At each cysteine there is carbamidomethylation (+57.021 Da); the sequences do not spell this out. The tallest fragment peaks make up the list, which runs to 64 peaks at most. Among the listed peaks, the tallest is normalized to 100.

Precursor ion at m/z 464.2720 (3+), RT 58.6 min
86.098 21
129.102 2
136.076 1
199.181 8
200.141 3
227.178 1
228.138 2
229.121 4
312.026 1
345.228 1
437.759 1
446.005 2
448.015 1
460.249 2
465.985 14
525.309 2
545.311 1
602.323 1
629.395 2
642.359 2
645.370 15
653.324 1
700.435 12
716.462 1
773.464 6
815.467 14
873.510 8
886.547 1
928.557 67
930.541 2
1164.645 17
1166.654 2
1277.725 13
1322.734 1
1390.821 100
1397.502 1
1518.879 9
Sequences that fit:
#1 LLDYLKGKDLGR: 0.99
Modified residues: none
Formula: C63H107N17O18
Share of listed intensity explained: 26%
Bond coverage: 8 of 11
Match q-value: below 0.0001
Source protein: Small ribosomal subunit protein uS15 (rpsO, C3K256)
Position in protein: 66-77
Protein's organism: Pseudomonas fluorescens
Peak identities: 86.098 Imm-L/I | 136.076 Imm-Y | 199.181 a2 | 227.178 b2 | 345.228 y3 | 460.249 y4 | 525.309 y9^2 | 645.370 y6 | 773.464 y7 | 886.547 y8 | 1164.645 y10 | 1277.725 y11

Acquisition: Origin (species): Pseudomonas fluorescens. Sample details: material: cells; medium: BHI broth; time: 24 h growth; extract: whole-cell lysate, tryptic digest. Protease: trypsin. Spectra were acquired on TripleTOF 6600.